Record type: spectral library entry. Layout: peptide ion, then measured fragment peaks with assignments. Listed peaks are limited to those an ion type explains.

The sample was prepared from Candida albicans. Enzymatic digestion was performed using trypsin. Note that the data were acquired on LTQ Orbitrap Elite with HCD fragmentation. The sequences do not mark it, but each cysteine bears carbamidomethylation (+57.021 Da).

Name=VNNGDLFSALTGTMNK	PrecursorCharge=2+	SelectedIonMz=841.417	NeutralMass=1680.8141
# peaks
104.054,360 immonium M
120.082,999 immonium F
129.103,746 y1-H2O
130.087,120 y1-NH3
147.114,310 y1
214.120,229 b2
261.159,302 y2
550.268,160 y5
651.317,205 y6
835.449,133 y8
922.475,276 y9
1069.541,219 y10
1182.637,147 y11
Chance of being right: 0.99

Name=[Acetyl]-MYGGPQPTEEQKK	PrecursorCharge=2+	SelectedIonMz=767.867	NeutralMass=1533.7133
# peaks
101.072,145 immonium Q
129.103,153 y1-H2O
130.087,61 y1-NH3
136.077,999 immonium Y
146.064,93 a1
147.114,102 y1
155.083,58 int GP
174.060,63 b1
198.125,81 int PQ-CO
221.093,140 int YG
226.120,439 int PQ
275.209,87 y2
278.115,194 int YGG
283.141,108 int GPQ
337.124,178 b2
340.163,84 int GGPQ
394.146,203 b3
403.270,68 y3
451.167,136 b4
485.749,78 y8-NH3++
532.312,74 y4
542.789,129 y9++
571.300,94 y10++
585.255,94 int PTEEQ
599.811,105 y11++
681.342,155 y12++
713.351,98 int PTEEQK
841.445,72 y7-H2O
859.457,948 y7
970.492,87 y8-NH3
1084.569,158 y9
1141.594,89 y10
1198.615,163 y11
Chance of being right: 0.99

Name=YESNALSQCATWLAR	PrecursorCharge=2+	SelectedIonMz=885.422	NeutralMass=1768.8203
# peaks
101.072,173 immonium Q
136.076,753 immonium Y
159.093,840 immonium W
175.120,593 y1
185.129,156 int AL
202.084,237 int SN
216.099,328 int SQ
246.158,221 y2
265.120,411 a2
273.120,305 int SNA
293.115,308 b2
359.242,174 y3
371.209,233 int WLA
545.324,180 y4
717.412,154 y6
877.440,291 y7
1005.501,236 y8
1092.532,999 y9
1205.620,450 y10
1276.655,200 y11
Chance of being right: 0.99